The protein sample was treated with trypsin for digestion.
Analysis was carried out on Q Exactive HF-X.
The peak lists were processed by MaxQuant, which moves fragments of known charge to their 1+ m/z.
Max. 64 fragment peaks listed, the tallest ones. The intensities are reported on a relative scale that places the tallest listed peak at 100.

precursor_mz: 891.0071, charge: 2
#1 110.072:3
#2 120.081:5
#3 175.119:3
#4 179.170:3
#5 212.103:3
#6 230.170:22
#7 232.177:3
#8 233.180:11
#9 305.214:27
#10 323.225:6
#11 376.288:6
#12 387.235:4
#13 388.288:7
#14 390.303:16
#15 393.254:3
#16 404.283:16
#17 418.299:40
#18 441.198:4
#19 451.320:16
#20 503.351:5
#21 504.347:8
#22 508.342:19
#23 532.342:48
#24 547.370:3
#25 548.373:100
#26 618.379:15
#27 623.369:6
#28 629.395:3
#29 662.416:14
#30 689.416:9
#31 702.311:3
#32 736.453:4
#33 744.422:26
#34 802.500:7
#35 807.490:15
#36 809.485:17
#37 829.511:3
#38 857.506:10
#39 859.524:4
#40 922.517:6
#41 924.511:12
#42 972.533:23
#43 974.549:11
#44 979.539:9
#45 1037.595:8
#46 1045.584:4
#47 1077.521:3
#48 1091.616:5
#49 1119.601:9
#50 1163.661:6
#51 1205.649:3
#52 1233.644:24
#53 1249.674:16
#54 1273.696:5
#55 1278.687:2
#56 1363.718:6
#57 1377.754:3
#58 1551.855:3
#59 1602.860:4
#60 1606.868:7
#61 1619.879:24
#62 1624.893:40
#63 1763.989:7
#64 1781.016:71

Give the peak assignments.
548.373 → y2
1781.016 → precursor
532.342 → b2
418.299 → b1
305.214 → intact tag
744.422 → b4
1233.644 → b8
972.533 → b6
809.485 → y4
1249.674 → y8
390.303 → a1
451.320 → y1
662.416 → y3
924.511 → y5
857.506 → b5
1119.601 → b7
1037.595 → y6
504.347 → a2
1363.718 → y9
120.081 → F immonium
441.198 → int. PDID
1205.649 → a8
629.395 → b3
702.311 → int. PDIDFN
829.511 → a5
212.103 → int. NP

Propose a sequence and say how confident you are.
1. (tmtpro)-LNPDIDFNPK(tmtpro) | high

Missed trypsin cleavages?
No missed cleavages.

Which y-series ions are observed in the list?
y1, y2, y3, y4, y5, y6, y8 and y9.

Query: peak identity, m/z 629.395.
The m/z 629.395 peak is b3, meaning the first 3 residues (LNP), charge 1+.

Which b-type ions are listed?
b1, b2, b3, b4, b5, b6, b7 and b8.